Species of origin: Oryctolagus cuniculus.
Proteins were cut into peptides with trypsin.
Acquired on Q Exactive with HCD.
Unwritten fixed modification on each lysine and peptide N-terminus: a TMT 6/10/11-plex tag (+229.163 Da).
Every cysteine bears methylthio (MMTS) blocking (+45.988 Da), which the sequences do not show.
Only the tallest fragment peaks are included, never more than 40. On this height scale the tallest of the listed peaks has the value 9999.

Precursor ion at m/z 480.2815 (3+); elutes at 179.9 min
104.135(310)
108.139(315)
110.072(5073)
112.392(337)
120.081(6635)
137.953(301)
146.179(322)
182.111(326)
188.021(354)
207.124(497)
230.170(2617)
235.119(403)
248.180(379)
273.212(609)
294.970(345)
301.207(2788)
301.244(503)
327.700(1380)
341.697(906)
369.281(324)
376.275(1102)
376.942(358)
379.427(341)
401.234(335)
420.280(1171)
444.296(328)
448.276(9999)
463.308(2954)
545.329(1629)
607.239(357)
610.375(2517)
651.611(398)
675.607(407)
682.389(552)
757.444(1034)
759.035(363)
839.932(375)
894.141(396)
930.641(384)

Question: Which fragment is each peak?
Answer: y1 = 376.275, y2 = 463.308, y3 = 610.375, y4 = 757.444, b1 = 301.207, b2 = 448.276, b3 = 545.329, b4 = 682.389, b4(2+) = 341.697, a1 = 273.212, a2 = 420.280, int. PH-CO = 207.124, int. PH = 235.119, immonium H = 110.072, immonium F = 120.081, intact tag = 230.170

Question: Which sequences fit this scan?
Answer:
#1 AFPHFFSK (high)

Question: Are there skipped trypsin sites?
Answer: None.

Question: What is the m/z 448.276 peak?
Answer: The signal at m/z 448.276 corresponds to b2, namely the first 2 residues (AF), charge 1+.

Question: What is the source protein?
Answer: Cytochrome b-c1 complex subunit 8 (UQCRQ, G1T5S9), residues 26 to 33.